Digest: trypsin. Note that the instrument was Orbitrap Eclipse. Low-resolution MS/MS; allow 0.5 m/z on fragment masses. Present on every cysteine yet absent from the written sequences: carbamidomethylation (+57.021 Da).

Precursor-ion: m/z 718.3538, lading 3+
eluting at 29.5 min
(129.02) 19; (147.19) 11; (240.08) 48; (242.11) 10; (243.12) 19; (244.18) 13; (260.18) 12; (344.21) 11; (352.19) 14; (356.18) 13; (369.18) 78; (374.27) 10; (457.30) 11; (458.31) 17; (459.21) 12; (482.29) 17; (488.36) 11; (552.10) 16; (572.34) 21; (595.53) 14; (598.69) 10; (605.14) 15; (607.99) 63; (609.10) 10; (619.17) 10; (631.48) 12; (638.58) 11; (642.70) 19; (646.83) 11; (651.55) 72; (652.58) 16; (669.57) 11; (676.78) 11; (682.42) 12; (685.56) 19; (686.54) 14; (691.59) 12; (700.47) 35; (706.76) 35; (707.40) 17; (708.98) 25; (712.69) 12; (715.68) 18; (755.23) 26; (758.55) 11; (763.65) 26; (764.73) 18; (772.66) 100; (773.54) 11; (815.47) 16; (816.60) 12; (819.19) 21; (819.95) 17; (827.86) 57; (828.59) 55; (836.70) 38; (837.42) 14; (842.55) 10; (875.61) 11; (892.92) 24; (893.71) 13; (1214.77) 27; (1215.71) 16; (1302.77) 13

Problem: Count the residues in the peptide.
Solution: Peptide length = 18 residues.

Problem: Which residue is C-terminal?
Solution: Residue: lysine (K).

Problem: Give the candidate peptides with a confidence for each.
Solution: [Gln->pyro-Glu]-QQELQNQSPEEVEEAKRK
Conf.: confident, 99%

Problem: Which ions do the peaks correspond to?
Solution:
y13^2: 772.66
b3: 369.18
y11^2: 651.55
y10^2: 607.99
b2: 240.08
y14^2: 836.70
y10: 1214.77
y15^2: 892.92
y12^2: 715.68
b4: 482.29
y10 iso1: 1215.71
b3-17: 352.19
precursor-18^3: 712.69
y5: 631.48
y1: 147.19
y7-17: 842.55

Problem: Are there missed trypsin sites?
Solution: 2; cleavage was missed after K16 and R17.

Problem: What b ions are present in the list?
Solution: b2, b3 and b4.